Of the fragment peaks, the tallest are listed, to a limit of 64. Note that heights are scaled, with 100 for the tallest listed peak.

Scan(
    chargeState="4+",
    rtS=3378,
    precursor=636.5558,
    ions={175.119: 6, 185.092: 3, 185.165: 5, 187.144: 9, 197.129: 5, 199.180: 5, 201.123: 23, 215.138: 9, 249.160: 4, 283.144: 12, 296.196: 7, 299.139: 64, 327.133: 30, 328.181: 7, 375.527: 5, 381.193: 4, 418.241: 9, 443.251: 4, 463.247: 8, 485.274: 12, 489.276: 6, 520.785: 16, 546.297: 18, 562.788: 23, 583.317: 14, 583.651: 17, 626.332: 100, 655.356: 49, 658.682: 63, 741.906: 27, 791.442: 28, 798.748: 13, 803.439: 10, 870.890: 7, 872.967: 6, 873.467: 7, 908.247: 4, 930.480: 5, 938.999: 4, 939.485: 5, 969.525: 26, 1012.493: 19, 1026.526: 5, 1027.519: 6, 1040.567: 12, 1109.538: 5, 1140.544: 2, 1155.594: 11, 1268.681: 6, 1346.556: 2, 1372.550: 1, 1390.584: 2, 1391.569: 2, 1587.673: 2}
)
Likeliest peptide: GPPDFSSDEEREPTPVLGSGASVGR
Reliability: strong, 90%
Mods: none | Monoisotopic mass: 2542.1936 Da | Precursor error: +0.2 ppm | Share of listed intensity explained: 11% | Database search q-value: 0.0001 | Protein: Lamina-associated polypeptide 2, isoforms alpha/zeta (Tmpo, Q61033) | Organism: Mus musculus
Fragment annotation: y1 175.119, y4 418.241, y5 489.276, y6 546.297, y15^2+ 741.906, y9 803.439, b16^2+ 870.890, b12 1346.556
Another precursor seems to contribute: YYVTIIDAPGHRDFIK (3+, m/z 636.67): b2 327.133, b8 939.485, y8 969.525, y9 1040.567, y10 1155.594, y11 1268.681

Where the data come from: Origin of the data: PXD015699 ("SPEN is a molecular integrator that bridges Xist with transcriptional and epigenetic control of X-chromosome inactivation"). organism=Mus musculus. The sample: material: nuclear extract; extract: GFP-trap immunoprecipitate. The proteins were cleaved with trypsin. Spectra were acquired by HCD fragmentation; the instrument was Q Exactive HF-X.